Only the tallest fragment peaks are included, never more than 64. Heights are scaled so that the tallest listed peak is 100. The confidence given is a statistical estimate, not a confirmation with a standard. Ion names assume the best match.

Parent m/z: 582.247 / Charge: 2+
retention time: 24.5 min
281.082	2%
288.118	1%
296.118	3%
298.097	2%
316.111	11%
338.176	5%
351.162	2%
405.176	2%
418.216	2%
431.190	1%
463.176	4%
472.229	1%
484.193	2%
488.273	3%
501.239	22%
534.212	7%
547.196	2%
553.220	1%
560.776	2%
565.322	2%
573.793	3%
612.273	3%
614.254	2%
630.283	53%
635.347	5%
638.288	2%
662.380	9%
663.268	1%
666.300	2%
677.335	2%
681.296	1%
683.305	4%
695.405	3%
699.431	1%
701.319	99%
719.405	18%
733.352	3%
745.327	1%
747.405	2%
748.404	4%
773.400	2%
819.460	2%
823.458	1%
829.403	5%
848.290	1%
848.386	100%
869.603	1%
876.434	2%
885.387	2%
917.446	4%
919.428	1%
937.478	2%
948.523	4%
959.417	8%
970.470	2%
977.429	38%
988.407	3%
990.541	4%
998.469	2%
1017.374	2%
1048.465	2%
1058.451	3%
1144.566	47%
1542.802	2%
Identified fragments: y2 +YR = 338.176, y3 +Y = 501.239, y4 +E = 630.283, y5 +A = 701.319, y5^2 = 351.162, y6 +F = 848.386, y7 +E = 977.429, y8 +A = 1048.465, b3 +DAE = 316.111, b4 +F = 463.176, b5 +A = 534.212, y4-H2O = 612.273, y5-H2O = 683.305, y7-H2O = 959.417, b3-H2O = 298.097, a3 = 288.118
Top hit: DAEFAEYYR
Reliability: almost certain
Mods: none
Elemental formula: C53H70N12O18
Calculated monoisotopic mass: 1162.4931 Da
Intensity explained: 67%
Observed mass: 1162.479 Da
Residues whose order the peaks leave open: Y8-R9

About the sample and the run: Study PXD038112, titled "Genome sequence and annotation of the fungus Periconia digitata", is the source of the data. Derived from Periconia digitata. Proteins were subjected to digestion with trypsin. These spectra were measured on timsTOF Pro.